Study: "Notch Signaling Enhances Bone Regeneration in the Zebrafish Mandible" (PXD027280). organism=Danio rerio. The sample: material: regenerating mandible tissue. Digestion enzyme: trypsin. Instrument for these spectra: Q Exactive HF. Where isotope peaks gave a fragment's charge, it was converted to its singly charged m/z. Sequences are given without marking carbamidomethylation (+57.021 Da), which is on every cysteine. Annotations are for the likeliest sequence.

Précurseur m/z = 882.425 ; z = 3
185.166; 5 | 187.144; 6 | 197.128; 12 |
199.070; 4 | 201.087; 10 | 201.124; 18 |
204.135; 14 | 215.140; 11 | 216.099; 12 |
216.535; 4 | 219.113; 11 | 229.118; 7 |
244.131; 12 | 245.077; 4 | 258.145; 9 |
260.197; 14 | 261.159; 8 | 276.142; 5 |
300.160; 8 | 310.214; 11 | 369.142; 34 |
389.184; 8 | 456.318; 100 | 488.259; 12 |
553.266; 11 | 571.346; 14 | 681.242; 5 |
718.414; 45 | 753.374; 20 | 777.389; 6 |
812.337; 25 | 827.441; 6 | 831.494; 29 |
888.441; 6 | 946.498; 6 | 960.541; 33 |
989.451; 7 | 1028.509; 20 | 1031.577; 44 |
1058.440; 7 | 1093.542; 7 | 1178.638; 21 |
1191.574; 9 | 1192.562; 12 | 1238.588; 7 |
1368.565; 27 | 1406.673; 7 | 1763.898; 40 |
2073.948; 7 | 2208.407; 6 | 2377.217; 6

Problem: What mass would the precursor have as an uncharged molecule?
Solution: Evaluating 3 × (m/z − 1.00728) gives 2644.253 Da.

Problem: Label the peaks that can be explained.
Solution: 197.13 internal PV, 201.09 internal AE, 201.12 b2, 219.11 internal FA, 229.12 internal EV, 245.08 internal DE, 258.15 b3, 260.20 y2, 261.16 internal IF, 310.21 internal PVI, 389.18 b4, 456.32 y4, 571.35 y5, 718.41 y6, 831.49 y7, 960.54 y8, 1031.58 y9, 1058.44 b11-H2O, 1178.64 y10, 1368.57 b13

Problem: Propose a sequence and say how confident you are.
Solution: TVGMVAGDEESYEVFAEIFDPVIK
Conf.: 99%

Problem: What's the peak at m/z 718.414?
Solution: The m/z 718.414 peak is y6, meaning the last 6 residues (FDPVIK), charge 1+.

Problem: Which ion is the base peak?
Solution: m/z 456.318: y4, the last 4 residues (PVIK), charge 1+.

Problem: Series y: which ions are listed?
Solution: y2, y4, y5, y6, y7, y8, y9 and y10.